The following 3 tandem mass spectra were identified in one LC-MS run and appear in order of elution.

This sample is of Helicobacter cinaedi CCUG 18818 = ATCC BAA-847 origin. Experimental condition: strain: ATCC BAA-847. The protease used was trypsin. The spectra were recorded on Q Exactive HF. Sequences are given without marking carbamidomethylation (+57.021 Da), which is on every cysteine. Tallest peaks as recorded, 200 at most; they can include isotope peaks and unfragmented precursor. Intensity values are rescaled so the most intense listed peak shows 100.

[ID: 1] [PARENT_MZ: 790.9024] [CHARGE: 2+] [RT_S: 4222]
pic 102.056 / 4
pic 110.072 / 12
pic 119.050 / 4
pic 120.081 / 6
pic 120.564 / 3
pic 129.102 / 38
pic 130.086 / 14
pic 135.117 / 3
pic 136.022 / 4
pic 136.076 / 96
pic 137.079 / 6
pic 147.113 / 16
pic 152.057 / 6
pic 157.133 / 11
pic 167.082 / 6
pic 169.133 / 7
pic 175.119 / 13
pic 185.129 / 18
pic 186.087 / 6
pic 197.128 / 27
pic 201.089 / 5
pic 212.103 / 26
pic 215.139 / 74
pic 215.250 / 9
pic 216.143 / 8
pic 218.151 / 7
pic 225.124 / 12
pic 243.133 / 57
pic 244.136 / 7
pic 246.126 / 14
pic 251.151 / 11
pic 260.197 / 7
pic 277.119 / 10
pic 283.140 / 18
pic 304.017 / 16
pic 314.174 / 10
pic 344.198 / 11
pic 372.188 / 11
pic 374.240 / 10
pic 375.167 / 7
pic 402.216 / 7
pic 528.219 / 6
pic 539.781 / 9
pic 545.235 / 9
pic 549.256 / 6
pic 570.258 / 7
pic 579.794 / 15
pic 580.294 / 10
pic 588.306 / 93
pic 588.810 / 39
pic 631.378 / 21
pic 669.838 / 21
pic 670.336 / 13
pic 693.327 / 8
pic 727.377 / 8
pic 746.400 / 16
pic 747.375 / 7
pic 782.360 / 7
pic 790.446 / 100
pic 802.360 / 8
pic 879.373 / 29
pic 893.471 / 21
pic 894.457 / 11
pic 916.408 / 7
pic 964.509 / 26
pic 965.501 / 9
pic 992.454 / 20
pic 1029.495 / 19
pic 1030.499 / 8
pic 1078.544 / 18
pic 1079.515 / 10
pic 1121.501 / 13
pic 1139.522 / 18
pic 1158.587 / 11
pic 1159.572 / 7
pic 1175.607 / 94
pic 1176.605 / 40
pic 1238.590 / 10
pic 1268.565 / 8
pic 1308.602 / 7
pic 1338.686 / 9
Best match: ELYPNAFDKENLK 0.99
Annotated peaks: 136.076 immonium Y | 1175.607 y(10)+ | 588.306 y(10)++ | 215.139 a(2)+ | 243.133 b(2)+ | 1176.605 y(10)+ M+1 | 588.810 y(10)++ M+1 | 129.102 y(1)-H2O+ | 212.103 int. PN | 964.509 y(8)+ | 631.378 y(5)+ | 669.838 y(11)++ | 893.471 y(7)+ | 283.140 int. PNA | 1078.544 y(9)+ | 147.113 y(1)+ | 746.400 y(6)+ | 579.794 y(10)-NH3++ | 130.086 y(1)-NH3+ | 670.336 y(11)++ M+1 | 225.124 b(2)-H2O+ | 1158.587 y(10)-NH3+ | 372.188 int. KEN | 374.240 y(3)+ | 580.294 y(10)-NH3++ M+1 | 545.235 int. PNAFD | 539.781 y(9)++ | 216.143 a(2)+ M+1 | 260.197 y(2)+ | 375.167 int. YPN | 244.136 b(2)+ M+1 | 120.081 immonium F | 186.087 int. NA | 137.079 immonium Y M+1 | 102.056 a(1)+

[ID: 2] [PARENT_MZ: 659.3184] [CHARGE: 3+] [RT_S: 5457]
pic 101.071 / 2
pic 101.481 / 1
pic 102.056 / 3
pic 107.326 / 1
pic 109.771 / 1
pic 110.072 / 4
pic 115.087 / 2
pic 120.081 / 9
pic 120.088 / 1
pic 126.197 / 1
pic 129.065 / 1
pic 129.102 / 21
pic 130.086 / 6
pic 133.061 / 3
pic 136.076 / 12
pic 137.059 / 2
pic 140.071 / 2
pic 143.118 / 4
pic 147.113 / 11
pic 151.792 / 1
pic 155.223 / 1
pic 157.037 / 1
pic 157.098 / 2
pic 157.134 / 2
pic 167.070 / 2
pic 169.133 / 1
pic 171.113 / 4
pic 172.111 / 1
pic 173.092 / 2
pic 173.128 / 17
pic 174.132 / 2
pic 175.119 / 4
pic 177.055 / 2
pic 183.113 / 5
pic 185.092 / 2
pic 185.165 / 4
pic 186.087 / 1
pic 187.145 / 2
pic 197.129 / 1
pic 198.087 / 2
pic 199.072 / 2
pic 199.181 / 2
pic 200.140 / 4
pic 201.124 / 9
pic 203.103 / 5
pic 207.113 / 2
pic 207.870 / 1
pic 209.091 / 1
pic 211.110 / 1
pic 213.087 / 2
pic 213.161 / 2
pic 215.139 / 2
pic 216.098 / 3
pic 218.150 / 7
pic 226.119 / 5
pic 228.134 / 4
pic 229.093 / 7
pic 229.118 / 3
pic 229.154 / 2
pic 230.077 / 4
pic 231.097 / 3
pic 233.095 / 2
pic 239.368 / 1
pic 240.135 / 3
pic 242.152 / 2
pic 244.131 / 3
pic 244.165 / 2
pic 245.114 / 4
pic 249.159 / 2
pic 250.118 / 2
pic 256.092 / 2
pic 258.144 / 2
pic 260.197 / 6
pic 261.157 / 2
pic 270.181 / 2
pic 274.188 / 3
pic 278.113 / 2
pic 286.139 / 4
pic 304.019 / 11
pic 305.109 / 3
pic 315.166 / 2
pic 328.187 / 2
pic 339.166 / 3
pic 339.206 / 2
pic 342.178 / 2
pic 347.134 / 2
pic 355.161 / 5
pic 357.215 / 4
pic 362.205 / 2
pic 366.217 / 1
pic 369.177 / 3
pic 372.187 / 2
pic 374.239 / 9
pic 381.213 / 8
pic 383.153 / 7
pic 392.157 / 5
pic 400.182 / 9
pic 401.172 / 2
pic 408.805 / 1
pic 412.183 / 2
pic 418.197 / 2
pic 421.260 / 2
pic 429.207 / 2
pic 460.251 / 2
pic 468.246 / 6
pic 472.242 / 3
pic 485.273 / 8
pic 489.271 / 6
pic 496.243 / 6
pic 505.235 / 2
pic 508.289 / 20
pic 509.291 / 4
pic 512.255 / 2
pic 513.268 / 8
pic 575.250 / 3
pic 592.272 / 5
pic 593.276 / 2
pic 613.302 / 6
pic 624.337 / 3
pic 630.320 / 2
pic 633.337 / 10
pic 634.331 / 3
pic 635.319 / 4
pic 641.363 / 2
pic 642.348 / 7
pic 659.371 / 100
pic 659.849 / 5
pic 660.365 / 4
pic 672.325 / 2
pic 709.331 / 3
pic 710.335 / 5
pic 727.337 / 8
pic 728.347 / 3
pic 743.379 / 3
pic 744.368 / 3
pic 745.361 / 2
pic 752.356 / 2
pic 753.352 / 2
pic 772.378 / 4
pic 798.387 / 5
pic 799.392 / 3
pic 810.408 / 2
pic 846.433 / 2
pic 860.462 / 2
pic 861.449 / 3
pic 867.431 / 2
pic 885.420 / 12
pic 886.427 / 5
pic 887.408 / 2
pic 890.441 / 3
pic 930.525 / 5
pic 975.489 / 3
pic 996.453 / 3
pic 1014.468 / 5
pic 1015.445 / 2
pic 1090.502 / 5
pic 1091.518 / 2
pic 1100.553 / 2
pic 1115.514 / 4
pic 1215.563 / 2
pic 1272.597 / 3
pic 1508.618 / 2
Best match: SLNNYIGVTESANTMYAK 0.99
Annotated peaks: 129.102 y(1)-H2O+ | 173.128 a(2)+ | 885.420 y(8)+ | 136.076 immonium Y | 147.113 y(1)+ | 201.124 b(2)+ | 727.337 y(6)+ | 381.213 y(3)+ | 218.150 y(2)+ | 613.302 y(5)+ | 130.086 y(1)-NH3+ | 798.387 y(7)+ | 183.113 b(2)-H2O+ | 1014.468 y(9)+ | 886.427 y(8)+ M+1 | 592.272 b(5)+ | 392.157 int. NNY | 200.140 y(2)-H2O+ | 1115.514 y(10)+ | 102.056 immonium E | 744.368 b(7)-H2O+ | 799.392 y(7)+ M+1 | 728.347 y(6)+ M+1 | 996.453 y(9)-H2O+ | 861.449 b(8)+ | 240.135 int. GVT-H2O | 575.250 b(5)-NH3+ | 709.331 y(6)-H2O+ | 512.255 y(4)+ | 429.207 b(4)+ | 342.178 int. LNN | 174.132 a(2)+ M+1 | 315.166 b(3)+ | 270.181 int. IGV | 745.361 b(7)-NH3+ | 593.276 b(5)+ M+1 | 412.183 b(4)-NH3+ | 258.144 int. GVT
Likely co-fragmented peptide: DKLSLFGDSQLHTMEVR (3+), giving 175.119 y(1)+ | 244.131 b(2)+ | 274.188 y(2)+ | 357.215 b(3)+ | 635.319 y(5)+ | 772.378 y(6)+ | 1100.553 y(9)+ | 1272.597 y(11)+

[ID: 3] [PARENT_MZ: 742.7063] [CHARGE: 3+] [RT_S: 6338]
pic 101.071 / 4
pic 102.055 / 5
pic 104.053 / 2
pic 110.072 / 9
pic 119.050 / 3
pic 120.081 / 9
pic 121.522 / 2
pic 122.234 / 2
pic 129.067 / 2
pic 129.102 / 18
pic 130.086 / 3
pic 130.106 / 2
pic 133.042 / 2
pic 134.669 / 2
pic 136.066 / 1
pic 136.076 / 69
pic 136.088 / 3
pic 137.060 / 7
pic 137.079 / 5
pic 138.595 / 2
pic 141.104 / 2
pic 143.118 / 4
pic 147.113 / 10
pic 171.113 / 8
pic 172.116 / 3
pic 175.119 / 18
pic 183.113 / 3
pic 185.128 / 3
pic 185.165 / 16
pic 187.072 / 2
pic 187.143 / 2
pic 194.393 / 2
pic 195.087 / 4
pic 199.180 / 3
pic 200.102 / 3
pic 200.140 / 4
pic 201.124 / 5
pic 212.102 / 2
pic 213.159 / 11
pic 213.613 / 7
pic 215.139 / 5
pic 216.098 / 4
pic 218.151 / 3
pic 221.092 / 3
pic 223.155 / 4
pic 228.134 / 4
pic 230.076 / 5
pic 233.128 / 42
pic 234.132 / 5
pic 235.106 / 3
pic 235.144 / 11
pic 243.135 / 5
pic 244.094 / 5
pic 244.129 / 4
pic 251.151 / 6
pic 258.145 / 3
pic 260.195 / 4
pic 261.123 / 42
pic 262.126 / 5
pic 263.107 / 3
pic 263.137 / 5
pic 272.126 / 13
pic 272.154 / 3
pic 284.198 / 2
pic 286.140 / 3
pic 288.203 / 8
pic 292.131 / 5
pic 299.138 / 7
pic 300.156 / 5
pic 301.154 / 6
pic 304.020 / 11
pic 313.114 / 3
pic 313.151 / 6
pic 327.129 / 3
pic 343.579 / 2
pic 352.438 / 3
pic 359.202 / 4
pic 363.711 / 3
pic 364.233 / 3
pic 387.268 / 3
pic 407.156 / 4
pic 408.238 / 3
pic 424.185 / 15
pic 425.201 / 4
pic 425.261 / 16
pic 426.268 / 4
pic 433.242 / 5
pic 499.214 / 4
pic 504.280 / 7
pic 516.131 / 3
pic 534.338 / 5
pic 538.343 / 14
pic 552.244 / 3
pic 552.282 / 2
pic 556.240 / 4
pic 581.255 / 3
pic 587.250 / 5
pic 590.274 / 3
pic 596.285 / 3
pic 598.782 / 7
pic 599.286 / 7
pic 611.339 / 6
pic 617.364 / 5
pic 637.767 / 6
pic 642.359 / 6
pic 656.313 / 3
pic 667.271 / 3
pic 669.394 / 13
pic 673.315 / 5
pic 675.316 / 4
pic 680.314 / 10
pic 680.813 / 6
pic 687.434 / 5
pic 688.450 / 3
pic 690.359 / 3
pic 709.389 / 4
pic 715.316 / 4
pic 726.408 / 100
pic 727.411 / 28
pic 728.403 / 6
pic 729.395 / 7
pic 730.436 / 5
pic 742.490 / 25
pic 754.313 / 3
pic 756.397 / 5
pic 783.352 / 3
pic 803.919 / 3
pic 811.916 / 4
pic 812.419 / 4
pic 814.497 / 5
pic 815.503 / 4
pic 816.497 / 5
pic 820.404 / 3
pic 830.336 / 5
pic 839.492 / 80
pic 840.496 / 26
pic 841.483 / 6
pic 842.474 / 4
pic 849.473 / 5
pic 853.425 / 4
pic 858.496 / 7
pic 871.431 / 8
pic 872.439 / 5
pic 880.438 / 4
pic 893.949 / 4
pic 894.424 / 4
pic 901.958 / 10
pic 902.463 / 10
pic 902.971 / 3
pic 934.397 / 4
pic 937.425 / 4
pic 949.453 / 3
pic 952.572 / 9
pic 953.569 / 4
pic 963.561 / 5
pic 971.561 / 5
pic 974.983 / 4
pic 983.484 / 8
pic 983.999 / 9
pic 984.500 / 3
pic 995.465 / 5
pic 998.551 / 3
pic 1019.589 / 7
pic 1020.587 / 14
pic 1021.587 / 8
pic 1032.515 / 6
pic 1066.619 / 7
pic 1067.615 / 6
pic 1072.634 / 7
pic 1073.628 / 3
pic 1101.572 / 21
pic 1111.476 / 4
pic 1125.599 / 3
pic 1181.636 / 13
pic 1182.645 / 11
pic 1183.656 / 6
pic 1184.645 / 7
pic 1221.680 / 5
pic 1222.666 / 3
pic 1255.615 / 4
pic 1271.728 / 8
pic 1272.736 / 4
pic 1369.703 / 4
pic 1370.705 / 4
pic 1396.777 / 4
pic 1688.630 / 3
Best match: YPYYQDSKDNILGMIHIR 0.99
Annotated peaks: 726.408 y(6)+ | 839.492 y(7)+ | 136.076 immonium Y | 261.123 b(2)+ | 233.128 a(2)+ | 727.411 y(6)+ M+1 | 840.496 y(7)+ M+1 | 175.119 y(1)+ | 425.261 y(3)+ | 424.185 b(3)+ | 538.343 y(4)+ | 1181.636 y(10)+ | 669.394 y(5)+ | 1182.645 y(10)+ M+1 | 901.958 y(15)++ | 902.463 y(15)++ M+1 | 952.572 y(8)+ | 110.072 immonium H | 983.484 y(16)++ | 288.203 y(2)+ | 171.113 int. LG | 1066.619 y(9)+ | 251.151 int. IH | 1067.615 y(9)+ M+1 | 1183.656 y(10)+ M+2 | 637.767 b(10)++ | 234.132 a(2)+ M+1 | 137.079 immonium Y M+1 | 262.126 b(2)+ M+1 | 230.076 int. DN | 244.094 int. QD | 587.250 b(4)+ | 292.131 int. YQ | 756.397 y(13)++ | 830.336 b(6)+ | 811.916 y(14)-NH3++ | 709.389 y(6)-NH3+ | 101.071 immonium Q | 715.316 b(5)+ | 426.268 y(3)+ M+1 | 228.134 int. NI | 1396.777 y(12)+ | 200.140 int. NI-CO | 974.983 y(16)-NH3++ | 143.118 int. LG-CO | 812.419 y(14)-NH3++ M+1 | 953.569 y(8)+ M+1 | 223.155 int. IH-CO | 244.129 int. KD | 407.156 int. YQD | 216.098 int. QD-CO | 364.233 int. IHI | 902.971 y(15)++ M+2 | 667.271 int. PYYQD | 408.238 y(3)-NH3+ | 552.244 int. PYYQ | 363.711 y(6)++ | 172.116 int. LG M+1 | 284.198 int. ILG | 104.053 immonium M